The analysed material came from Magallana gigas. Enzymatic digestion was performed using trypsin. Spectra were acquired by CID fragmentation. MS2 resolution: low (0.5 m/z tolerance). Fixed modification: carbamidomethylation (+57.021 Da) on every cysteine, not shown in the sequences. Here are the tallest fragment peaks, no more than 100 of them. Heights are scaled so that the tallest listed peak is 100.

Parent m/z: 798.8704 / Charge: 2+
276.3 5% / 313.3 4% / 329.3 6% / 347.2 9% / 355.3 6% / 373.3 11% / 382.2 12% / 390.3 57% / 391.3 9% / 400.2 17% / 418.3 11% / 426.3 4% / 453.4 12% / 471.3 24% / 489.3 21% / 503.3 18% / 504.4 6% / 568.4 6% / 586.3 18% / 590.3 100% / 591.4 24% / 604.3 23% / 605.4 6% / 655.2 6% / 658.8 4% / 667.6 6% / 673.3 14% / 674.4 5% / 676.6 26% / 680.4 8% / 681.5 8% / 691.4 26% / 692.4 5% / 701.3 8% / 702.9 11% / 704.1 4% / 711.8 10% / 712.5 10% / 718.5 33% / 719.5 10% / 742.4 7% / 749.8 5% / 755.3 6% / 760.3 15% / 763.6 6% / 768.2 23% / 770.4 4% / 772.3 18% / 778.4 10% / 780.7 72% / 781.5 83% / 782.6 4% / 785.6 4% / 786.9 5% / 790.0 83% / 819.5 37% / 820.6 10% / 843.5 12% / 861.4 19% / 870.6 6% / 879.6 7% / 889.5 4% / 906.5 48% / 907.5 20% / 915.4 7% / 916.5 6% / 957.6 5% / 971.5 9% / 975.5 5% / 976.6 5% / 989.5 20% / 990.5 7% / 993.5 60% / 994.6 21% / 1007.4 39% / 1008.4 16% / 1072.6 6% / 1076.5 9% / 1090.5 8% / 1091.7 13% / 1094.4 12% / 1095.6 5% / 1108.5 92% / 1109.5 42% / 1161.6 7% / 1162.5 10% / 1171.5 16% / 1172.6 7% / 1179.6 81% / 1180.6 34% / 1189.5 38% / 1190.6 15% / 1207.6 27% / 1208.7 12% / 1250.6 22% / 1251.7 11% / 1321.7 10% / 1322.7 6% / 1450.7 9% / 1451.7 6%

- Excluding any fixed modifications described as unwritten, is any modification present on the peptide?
  No, none.

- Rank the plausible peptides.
  SSATAADSSTQSINEK 0.99

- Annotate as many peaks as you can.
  {"276.3": "y2", "329.3": "b4-H2O", "347.2": "b4", "390.3": "y3", "391.3": "y3 13C", "400.2": "b5-H2O", "418.3": "b5", "471.3": "b6-H2O", "489.3": "b6", "503.3": "y4", "504.4": "y4 13C", "586.3": "b7-H2O", "590.3": "y5", "591.4": "y5 13C", "604.3": "b7", "605.4": "b7 13C", "673.3": "b8-H2O", "674.4": "b8-H2O 13C", "676.6": "y13++", "691.4": "b8", "692.4": "b8 13C", "701.3": "y6-NH3", "711.8": "y14++", "718.5": "y6", "719.5": "y6 13C", "760.3": "b9-H2O", "778.4": "b9", "790.0": "precursor-H2O++", "819.5": "y7", "820.6": "y7 13C", "861.4": "b10-H2O", "889.5": "y8-NH3", "906.5": "y8", "907.5": "y8 13C", "975.5": "y9-H2O", "989.5": "b11-H2O", "993.5": "y9", "994.6": "y9 13C", "1007.4": "b11", "1008.4": "b11 13C", "1076.5": "b12-H2O", "1090.5": "y10-H2O", "1094.4": "b12", "1095.6": "b12 13C", "1108.5": "y10", "1109.5": "y10 13C", "1161.6": "y11-H2O", "1162.5": "y11-NH3", "1179.6": "y11", "1180.6": "y11 13C", "1189.5": "b13-H2O", "1190.6": "b13-H2O 13C", "1207.6": "b13", "1208.7": "b13 13C", "1250.6": "y12", "1251.7": "y12 13C", "1321.7": "b14", "1322.7": "b14 13C", "1450.7": "b15", "1451.7": "b15 13C"}

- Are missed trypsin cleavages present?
  Zero.

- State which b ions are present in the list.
  b4, b5, b6, b7, b8, b9, b11, b12, b13, b14 and b15.

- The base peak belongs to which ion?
  The signal at m/z 590.3 is annotated y5: the last 5 residues (SINEK), charge 1+.

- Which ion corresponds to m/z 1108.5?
  m/z 1108.5, ion y10, the last 10 residues (DSSTQSINEK), charge 1+.